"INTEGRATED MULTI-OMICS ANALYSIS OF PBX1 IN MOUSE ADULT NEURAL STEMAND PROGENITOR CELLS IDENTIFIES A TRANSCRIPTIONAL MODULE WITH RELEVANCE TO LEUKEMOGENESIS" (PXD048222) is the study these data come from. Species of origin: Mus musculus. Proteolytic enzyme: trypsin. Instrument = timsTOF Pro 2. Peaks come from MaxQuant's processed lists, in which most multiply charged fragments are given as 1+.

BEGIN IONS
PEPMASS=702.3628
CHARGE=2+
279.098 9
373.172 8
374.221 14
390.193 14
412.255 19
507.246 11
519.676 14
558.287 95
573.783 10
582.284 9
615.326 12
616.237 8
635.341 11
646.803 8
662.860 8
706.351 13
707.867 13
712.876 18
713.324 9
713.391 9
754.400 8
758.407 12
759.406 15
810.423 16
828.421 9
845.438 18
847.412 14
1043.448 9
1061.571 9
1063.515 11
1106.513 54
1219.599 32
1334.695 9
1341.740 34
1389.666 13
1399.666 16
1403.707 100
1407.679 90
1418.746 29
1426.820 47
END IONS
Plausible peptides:
  ALINM(ox)SSLPAQDK - 99%
Elemental formula: C59H102N16O21S
Share of listed intensity explained: 30%
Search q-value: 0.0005
Source protein: Nuclear cap-binding protein subunit 3 (Ncbp3, Q8BZR9)
Location: 174-186
Fragment assignments:
558.287: y5
1106.513: y10
1219.599: y11
412.255: b4
845.438: y8
390.193: y3
758.407: y7
828.421: b8-H2O
373.172: y3-NH3